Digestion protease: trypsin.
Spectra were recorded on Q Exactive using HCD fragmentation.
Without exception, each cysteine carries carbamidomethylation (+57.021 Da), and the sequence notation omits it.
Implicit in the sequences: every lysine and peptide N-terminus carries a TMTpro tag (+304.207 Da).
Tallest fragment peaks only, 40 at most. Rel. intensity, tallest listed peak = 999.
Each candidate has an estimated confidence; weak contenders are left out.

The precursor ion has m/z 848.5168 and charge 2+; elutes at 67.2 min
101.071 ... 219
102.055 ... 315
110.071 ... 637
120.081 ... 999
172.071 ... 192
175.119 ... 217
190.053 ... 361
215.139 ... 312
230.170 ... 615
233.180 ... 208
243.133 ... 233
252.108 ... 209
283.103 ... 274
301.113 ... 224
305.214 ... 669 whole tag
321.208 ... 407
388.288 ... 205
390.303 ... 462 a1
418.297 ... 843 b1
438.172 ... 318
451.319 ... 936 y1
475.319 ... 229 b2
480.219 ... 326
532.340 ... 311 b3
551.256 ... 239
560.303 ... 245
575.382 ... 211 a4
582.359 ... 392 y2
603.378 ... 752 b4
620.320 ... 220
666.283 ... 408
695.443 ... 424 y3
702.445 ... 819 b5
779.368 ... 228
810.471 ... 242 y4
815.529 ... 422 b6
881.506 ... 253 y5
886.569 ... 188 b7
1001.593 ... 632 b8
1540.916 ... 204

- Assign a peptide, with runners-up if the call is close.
  #1 LGGAVLADIMK (99%)

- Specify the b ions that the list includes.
  b1, b2, b3, b4, b5, b6, b7 and b8.

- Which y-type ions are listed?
  y1, y2, y3, y4 and y5.

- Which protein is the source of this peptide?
  Actin-related protein 2 (ACTR2, P61160), residues 356 to 366.

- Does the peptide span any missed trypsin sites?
  No, none.